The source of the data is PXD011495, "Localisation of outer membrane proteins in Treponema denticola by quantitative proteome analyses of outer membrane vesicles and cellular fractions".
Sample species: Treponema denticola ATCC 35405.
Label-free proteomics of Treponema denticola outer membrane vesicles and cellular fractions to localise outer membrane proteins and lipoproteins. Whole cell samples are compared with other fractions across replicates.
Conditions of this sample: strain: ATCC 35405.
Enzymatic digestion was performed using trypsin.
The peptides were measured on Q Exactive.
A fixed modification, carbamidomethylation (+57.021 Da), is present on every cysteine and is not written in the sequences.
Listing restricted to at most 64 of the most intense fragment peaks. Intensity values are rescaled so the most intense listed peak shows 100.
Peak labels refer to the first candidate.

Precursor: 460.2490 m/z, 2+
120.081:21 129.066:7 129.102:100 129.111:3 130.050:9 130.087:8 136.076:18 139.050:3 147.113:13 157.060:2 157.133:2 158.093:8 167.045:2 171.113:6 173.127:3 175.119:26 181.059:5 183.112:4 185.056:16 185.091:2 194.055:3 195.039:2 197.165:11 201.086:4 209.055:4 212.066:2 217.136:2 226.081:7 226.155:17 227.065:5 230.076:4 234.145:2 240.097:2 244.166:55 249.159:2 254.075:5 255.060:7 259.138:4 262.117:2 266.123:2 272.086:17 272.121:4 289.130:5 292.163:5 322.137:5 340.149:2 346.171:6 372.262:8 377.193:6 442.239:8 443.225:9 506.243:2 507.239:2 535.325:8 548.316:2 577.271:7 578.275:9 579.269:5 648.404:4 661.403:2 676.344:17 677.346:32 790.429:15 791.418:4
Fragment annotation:
129.102 y1-18
244.166 y2
136.076 immonium Y
226.155 y2-18
676.344 b5
272.086 b2
147.113 y1
130.050 a1
130.087 y1-17
535.325 y4
372.262 y3
255.060 b2-17
254.075 b2-18
648.404 y5
Best hit: [+42.0106]-DNLYKPK [80%]
Observed mass: 918.483 Da